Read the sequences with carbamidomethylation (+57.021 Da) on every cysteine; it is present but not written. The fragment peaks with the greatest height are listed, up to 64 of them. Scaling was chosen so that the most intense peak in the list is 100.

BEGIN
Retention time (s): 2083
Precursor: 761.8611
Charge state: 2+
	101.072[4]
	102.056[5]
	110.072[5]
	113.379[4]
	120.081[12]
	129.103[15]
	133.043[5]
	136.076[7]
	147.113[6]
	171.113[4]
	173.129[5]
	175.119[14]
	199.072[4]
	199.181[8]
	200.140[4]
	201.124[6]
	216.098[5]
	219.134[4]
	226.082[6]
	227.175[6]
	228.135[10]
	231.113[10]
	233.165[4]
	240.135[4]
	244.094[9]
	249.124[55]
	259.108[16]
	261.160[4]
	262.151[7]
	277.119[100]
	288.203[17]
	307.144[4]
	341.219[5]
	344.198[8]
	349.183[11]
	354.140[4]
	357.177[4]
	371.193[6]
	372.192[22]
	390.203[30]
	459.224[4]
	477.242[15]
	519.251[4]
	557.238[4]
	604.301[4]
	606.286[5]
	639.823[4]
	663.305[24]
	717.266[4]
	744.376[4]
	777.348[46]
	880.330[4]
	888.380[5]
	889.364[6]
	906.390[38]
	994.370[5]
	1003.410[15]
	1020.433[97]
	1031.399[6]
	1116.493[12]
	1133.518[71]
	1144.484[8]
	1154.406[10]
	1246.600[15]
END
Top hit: EFILNENGEQSSR - 99%
Elemental formula: C63H99N19O25 | Calculated mass: 1521.7059 Da | Share of listed intensity explained: 79% | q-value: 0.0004 | Stretches of unproven order: E1-F2
Matched peaks: {"277.119": "b2", "1020.433": "y9", "1133.518": "y10", "249.124": "a2", "777.348": "y7", "906.390": "y8", "390.203": "b3", "663.305": "y6", "372.192": "b3-H2O", "259.108": "b2-H2O", "1246.600": "y11", "477.242": "y4", "1003.410": "y9-NH3", "175.119": "y1", "1116.493": "y10-NH3", "120.081": "F immonium", "349.183": "y3", "228.135": "internal LN", "244.094": "internal NE", "199.181": "internal IL-CO", "262.151": "y2", "889.364": "y8-NH3", "226.082": "internal NE-H2O", "227.175": "internal IL", "888.380": "y8-H2O", "606.286": "y5", "102.056": "a1", "216.098": "internal QS", "341.219": "internal ILN", "233.165": "internal FI-CO", "261.160": "internal FI", "101.072": "Q immonium", "200.140": "internal LN-CO", "357.177": "internal LNE"}

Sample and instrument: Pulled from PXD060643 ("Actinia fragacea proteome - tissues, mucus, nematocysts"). Sample origin: Actinia fragacea. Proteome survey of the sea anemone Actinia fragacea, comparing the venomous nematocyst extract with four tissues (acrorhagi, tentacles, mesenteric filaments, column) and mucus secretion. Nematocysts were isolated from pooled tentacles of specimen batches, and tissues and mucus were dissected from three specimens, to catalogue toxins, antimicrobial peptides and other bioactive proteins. The sample: extract: SDT buffer protein extract, trypsin digest. Digested with trypsin. Instrument: Q Exactive HF; fragmentation: HCD.